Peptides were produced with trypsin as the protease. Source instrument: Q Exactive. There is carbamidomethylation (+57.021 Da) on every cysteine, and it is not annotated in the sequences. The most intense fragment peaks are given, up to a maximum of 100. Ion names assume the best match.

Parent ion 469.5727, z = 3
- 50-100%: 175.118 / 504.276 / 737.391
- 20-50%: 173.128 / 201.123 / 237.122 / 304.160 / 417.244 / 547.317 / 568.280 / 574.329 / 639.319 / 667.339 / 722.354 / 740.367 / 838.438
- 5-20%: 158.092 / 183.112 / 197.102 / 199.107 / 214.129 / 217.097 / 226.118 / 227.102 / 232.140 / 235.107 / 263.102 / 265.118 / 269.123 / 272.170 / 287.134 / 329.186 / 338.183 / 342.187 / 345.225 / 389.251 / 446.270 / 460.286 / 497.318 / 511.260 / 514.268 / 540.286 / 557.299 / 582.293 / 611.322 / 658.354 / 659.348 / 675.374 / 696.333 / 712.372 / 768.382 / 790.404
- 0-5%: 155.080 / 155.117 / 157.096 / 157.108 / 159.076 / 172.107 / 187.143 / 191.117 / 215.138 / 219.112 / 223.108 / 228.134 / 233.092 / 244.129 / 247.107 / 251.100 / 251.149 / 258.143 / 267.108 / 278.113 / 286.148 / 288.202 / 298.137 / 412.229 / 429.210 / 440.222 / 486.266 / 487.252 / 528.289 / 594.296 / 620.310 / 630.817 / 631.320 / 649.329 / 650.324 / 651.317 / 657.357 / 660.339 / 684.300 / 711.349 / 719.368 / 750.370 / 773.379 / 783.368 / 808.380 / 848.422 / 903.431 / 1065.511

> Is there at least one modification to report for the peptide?
No, there is none to report.

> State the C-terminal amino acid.
Arginine [R].

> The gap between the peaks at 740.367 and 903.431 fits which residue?
Spacing 163.064 -> tyrosine (Y), residue mass 163.063.

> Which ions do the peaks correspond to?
[(175.118, "y1 +R"), (304.160, "y2 +E"), (417.244, "y3 +I"), (504.276, "y4 +S"), (667.339, "y5 +Y"), (768.382, "y6 +T"), (1065.511, "y9 +PEA"), (342.187, "b4"), (568.280, "b6 +PE"), (639.319, "b7 +A"), (740.367, "b8 +T"), (903.431, "b9 +Y"), (157.108, "y1-H2O"), (286.148, "y2-H2O"), (287.134, "y2-NH3"), (486.266, "y4-H2O"), (487.252, "y4-NH3"), (244.129, "y4-NH3 2+"), (649.329, "y5-H2O"), (750.370, "y6-H2O"), (630.817, "y11-H2O 2+"), (722.354, "b8-H2O"), (158.092, "a3"), (540.286, "a6"), (611.322, "a7"), (712.372, "a8"), (298.137, "int(PEA)"), (440.222, "int(GRPE)"), (631.320, "y11-H2O 2+ 13C")]

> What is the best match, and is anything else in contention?
GAGRPEATYSIER 0.99

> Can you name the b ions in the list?
b4, b6, b7, b8 and b9.